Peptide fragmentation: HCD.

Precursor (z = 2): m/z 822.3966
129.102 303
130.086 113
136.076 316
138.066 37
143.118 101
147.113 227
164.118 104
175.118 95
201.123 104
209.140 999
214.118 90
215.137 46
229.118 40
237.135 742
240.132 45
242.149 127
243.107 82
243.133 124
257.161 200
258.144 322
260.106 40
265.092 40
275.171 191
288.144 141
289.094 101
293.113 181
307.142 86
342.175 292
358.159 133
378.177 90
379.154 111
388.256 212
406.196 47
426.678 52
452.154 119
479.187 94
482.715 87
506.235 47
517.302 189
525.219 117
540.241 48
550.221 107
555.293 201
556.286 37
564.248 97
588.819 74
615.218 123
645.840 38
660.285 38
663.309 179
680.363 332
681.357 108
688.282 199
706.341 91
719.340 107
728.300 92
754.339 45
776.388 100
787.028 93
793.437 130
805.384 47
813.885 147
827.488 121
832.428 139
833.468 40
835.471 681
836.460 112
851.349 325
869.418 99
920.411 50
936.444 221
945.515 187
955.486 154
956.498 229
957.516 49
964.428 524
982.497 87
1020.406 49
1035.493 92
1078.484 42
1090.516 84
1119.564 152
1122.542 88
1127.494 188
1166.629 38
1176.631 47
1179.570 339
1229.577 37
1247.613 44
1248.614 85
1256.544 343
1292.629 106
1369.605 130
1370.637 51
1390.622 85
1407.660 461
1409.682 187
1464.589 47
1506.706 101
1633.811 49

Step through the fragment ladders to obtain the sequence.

With m/z 822.3966 and charge 2+, the precursor has a neutral mass of 1642.779 Da.

y ions read from the C-terminal end; the starting point is water plus a proton (19.018):
y1 147.113: +128.095 = K
y2 275.171: +128.058 = Q
y3 388.256: +113.085 = L/I
y4 517.302: +129.046 = E
y5 680.363: +163.061 = Y
y6 793.437: +113.074 = L/I
y7 956.498: +163.061 = Y
y8 1119.564: +163.066 = Y
y9 1247.613: +128.049 = Q
y10 1407.660: +160.047 = C(+57.02)
Last y -> MH+ (whole peptide): 236.13 = a gap that could be H + V

The b series is read from the N-terminus and starts from a proton (1.007):
b2 237.135: +236.128 = a gap that could be H + V
b4 525.219: +288.084 = a gap that could be C(+57.02) + Q
b5 688.282: +163.063 = Y
b6 851.349: +163.067 = Y
b7 964.428: +113.079 = L/I
b8 1127.494: +163.066 = Y
b9 1256.544: +129.050 = E
From: last b ion; to: whole peptide (MH+ - H2O); difference: 369.23 = an unread stretch

What the steps support is [236.128 Da]C(cam)QYYLYELQK; they leave the rest open. Leu and Ile weigh the same, so both are written L.

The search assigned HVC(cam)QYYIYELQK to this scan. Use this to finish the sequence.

- HV: calculated 236.127, observed 236.128
Calculated mass 1642.781 Da; observed 1642.779 Da.

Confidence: high, 99%
Marked peaks: a2 at 209.140, b2 at 237.135, b7 at 964.428, y10 at 1407.660, b9 at 1256.544, y5 at 680.363, b6 at 851.349, y2-NH3 at 258.144, immonium Y at 136.076, y1-H2O at 129.102, y7 at 956.498, y1 at 147.113, y3 at 388.256, y2-H2O at 257.161, b5 at 688.282, y2 at 275.171, y4 at 517.302, b8 at 1127.494, int YE at 293.113, y8 at 1119.564, prec-NH3^2+ at 813.885, b10 at 1369.605, y6 at 793.437, int LQ at 242.149, int EL at 243.133, int C(cam)QYY at 615.218, int C(cam)QY at 452.154, b4 at 525.219, y1-NH3 at 130.086, b3-H2O at 379.154, y11 at 1506.706, int C(cam)Q at 289.094, b8^2+ at 564.248, b7^2+ at 482.715, y10-NH3 at 1390.622, int IYE at 406.196, int EL-CO at 215.137, y9 at 1247.613, int VC(cam) at 260.106, a5 at 660.285